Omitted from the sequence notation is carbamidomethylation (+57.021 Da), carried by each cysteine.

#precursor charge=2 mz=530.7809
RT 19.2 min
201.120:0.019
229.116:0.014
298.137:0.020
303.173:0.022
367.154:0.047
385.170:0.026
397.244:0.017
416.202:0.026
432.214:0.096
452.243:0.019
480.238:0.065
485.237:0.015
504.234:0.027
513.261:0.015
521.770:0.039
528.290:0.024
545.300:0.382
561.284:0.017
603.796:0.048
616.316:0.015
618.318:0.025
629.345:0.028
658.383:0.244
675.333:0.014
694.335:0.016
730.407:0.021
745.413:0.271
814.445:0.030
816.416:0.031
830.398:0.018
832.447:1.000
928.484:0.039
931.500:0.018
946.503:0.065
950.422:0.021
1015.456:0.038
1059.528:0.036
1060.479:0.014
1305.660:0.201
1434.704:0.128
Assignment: EVSSILEQR
Certainty: 99%
Modified residues: none; Monoisotopic mass: 1059.5560 Da; Share of listed intensity explained: 67%; Bonds covered: 6 of 8; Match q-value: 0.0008; Protein match: ATP synthase subunit alpha (PDIGIT_LOCUS2153, A0A9W4U388); Protein positions: 51-59; Organism: Periconia digitata; Neutral mass: 1059.547 Da; Residues whose order the peaks leave open: E1-V2, Q8-R9
Explained peaks: 201.120: a2; 229.116: b2; 298.137: b3-H2O; 303.173: y2; 385.170: b4-H2O; 432.214: y3; 521.770: p-H2O^2; 545.300: y4; 629.345: b6; 658.383: y5; 745.413: y6; 832.447: y7

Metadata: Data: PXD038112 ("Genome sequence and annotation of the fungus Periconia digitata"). The specimen is from Periconia digitata. Sample conditions: strain: Y3 (CNCM I-4278); material: mycelium. Proteins were cut into peptides with trypsin. Acquisition instrument: timsTOF Pro.